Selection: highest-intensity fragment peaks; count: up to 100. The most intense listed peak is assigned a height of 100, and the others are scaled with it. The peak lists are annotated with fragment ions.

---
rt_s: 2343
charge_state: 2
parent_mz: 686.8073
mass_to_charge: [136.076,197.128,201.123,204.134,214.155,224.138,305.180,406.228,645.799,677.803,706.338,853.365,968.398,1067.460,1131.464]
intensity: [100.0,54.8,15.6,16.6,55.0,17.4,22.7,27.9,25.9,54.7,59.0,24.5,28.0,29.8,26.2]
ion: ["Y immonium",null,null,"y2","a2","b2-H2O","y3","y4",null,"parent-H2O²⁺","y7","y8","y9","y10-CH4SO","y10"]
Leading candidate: QLYDM(+15.99)ANDTTGK
Confidence: 0.99
Modified residues: oxidation on M5
Mass error: +1.7 ppm
Explained intensity: 83%
Bond coverage: 7 of 11
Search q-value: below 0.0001
Source protein: Uncharacterized protein (CHLRE_12g538100v5, A8IVD4)
Position in protein: 133-144
Measured neutral mass: 1371.600 Da
Stretches of unproven order: Q1-L2, A6-D8, G11-K12

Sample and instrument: This one is from Chlamydomonas reinhardtii. Recorded for this sample: material: soluble secretome of mating gametes; extract: SDS-PAGE gel slice, tryptic digest. The peptides result from digestion with trypsin. The experiment used Orbitrap Fusion as its mass spectrometer.